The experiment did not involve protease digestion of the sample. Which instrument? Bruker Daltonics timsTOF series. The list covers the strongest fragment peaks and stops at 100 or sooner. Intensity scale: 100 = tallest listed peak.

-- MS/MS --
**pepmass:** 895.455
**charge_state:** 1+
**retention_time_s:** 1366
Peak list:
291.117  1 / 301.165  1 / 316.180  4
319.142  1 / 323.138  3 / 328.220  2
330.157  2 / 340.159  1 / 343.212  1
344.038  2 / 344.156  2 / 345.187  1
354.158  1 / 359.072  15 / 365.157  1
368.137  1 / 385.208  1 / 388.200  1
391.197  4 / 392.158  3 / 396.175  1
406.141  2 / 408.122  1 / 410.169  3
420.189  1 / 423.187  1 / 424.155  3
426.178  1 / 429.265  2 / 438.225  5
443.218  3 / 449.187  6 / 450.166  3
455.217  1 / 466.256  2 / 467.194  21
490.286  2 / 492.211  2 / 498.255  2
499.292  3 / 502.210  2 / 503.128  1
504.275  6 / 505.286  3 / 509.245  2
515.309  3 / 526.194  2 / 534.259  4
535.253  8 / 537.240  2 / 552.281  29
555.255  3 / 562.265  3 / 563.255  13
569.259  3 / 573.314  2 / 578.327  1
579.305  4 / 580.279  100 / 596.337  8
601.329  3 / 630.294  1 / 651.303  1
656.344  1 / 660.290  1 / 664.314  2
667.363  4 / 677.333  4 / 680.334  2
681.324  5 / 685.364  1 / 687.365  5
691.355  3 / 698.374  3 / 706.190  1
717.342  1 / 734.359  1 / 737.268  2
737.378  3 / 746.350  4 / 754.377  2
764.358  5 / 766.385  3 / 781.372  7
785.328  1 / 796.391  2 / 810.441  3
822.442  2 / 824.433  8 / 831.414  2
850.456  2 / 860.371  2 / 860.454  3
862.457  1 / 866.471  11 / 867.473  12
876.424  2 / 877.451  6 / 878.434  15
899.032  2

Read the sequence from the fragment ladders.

Converting the precursor at m/z 895.455 (1+) to neutral mass gives 894.448 Da.

y ions: C-terminus first, starting mass water plus a proton (19.018):
y? 316.180: +297.162 = a gap (residues unknown)
y? 429.265: +113.085 = L/I
y? 573.314: +144.049 = possibly G + S
y? 687.365: +114.051 = N
y? 824.433: +137.068 = H
What remains between the final y ion and the whole peptide (MH+)? 71.02 = A

Reading from the N-terminal end, the b series starts at a proton (1.007):
b? 323.138: +322.131 = a gap (residues unknown)
b? 410.169: +87.031 = S
b? 467.194: +57.025 = G
b? 580.279: +113.085 = L/I
b? 677.333: +97.054 = P
b? 764.358: +87.025 = S
(MH+ - H2O) less the final b ion: 113.09 = L/I

The assignment is AHNSGLPSL, and calculation gives its mass as 894.456 Da. Telling L from I takes more than these masses.

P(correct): 99%
What each peak is: 316.180 y3 | 323.138 b3 | 392.158 b4-H2O | 410.169 b4 | 429.265 y4 | 449.187 b5-H2O | 450.166 b5-NH3 | 467.194 b5 | 552.281 a6 | 562.265 b6-H2O | 563.255 b6-NH3 | 573.314 y6 | 580.279 b6 | 660.290 b7-NH3 | 677.333 b7 | 687.365 y7 | 746.350 b8-H2O | 764.358 b8 | 824.433 y8 | 877.451 p-H2O | 878.434 p-NH3